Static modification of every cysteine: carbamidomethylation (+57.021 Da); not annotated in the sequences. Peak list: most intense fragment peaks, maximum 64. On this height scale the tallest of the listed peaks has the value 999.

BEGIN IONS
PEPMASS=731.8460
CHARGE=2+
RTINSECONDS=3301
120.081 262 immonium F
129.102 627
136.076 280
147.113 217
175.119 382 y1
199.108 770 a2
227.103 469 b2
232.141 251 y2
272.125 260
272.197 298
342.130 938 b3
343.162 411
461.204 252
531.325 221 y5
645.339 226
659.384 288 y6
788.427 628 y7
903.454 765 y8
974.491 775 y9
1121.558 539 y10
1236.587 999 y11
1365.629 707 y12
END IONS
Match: PEDFADEQSLVGR - near certain
Mods: none; Molecular formula: C62H95N17O24; Bond coverage: 10 of 12; Organism: Homo sapiens; Order not shown by the fragments: S9-V11

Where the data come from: Origin (species): Homo sapiens. MS2 fragmentation method: HCD.